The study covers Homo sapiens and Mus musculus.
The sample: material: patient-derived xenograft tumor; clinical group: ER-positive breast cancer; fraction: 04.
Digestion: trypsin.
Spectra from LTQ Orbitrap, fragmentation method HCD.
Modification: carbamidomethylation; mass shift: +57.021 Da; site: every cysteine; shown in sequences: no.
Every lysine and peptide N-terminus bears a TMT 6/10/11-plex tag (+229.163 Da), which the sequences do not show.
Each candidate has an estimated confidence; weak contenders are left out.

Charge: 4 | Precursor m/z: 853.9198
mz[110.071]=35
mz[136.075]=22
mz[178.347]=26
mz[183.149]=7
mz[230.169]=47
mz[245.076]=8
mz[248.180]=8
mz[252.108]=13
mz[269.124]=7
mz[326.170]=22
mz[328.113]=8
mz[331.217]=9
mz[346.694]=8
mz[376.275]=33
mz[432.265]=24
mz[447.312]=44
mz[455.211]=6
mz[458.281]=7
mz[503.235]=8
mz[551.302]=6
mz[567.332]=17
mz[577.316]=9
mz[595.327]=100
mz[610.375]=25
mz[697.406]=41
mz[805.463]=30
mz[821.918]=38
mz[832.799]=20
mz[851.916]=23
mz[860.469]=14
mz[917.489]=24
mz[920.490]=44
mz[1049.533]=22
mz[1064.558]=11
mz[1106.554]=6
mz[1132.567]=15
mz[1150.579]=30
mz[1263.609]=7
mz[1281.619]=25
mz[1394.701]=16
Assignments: 376.275 = y1; 447.312 = y2; 610.375 = y3; 697.406 = y4; 860.469 = y5; 917.489 = y6; 1064.558 = y7; 331.217 = b1; 432.265 = b2; 595.327 = b3; 805.463 = b5; 920.490 = b6; 1049.533 = b7; 1150.579 = b8; 1281.619 = b9; 1394.701 = b10; 851.916 = b13²⁺; 577.316 = b3-H2O; 1132.567 = b8-H2O; 1263.609 = b9-H2O; 567.332 = a3; 245.076 = internal-DE; 252.108 = internal-HN; 269.124 = internal-NGP; 326.170 = internal-PID; 455.211 = internal-PIDE; 110.071 = immonium H; 136.075 = immonium Y; 230.169 = cleaved tag
Potential peptides:
* TTYPIDETMIHNGPPHNSNFGYSYAK | almost certain, 99%
Modified residues: only the fixed ones
Elemental formula: C148[13C]8H228N36[15N]2O46S
Calculated monoisotopic mass: 3411.6600 Da
Error: -2.9 ppm
Share of listed intensity explained: 84%
Bond coverage: 17 of 25
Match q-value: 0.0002
Protein: GDP-L-fucose synthase (GFUS, Q13630)
Protein positions: 122-147
Organism: Homo sapiens
Observed mass: 3411.650 Da
Order taken from the database: P4-I5, H11-G13, P14-N19